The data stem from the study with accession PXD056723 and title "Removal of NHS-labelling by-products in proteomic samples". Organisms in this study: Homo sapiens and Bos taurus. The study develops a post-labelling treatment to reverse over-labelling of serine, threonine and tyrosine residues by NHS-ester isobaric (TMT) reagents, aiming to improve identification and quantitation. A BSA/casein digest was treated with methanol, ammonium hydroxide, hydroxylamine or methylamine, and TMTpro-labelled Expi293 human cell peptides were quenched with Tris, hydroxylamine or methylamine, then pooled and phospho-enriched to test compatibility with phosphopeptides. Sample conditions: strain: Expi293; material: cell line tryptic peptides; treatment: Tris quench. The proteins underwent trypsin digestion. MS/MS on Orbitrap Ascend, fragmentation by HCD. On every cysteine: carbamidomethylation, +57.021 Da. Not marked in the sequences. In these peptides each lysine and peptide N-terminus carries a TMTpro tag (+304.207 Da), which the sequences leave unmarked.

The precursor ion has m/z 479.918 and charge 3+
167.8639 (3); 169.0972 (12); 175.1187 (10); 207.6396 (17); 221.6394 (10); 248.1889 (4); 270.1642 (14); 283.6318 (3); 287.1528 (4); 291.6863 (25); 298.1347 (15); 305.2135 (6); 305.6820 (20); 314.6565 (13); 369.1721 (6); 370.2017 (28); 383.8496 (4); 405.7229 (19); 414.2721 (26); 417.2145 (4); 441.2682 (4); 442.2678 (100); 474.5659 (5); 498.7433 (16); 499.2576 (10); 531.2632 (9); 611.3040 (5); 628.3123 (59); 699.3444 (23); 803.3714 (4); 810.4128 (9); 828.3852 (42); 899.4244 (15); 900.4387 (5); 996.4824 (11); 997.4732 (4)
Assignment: HPAEAPNNGAR (0.99)
Molecular formula: C54[13C]7H97N19[15N]2O19 | Matched intensity: 81% | Source protein: Insulin receptor substrate 4 (IRS4, O14654) | Species: Homo sapiens
Fragment assignments: 169.10 is int. PA, 175.12 is y1, 221.64 is b1(2+), 270.16 is b2(2+), 298.13 is int. PAE, 305.21 is cleaved tag, 305.68 is b3(2+), 314.66 is y6(2+), 369.17 is int. PAEA, 370.20 is b4(2+), 405.72 is b5(2+), 414.27 is a1, 417.21 is y4, 442.27 is b1, 498.74 is y10(2+), 531.26 is y5, 628.31 is y6, 699.34 is y7, 828.39 is y8, 899.42 is y9, 996.48 is y10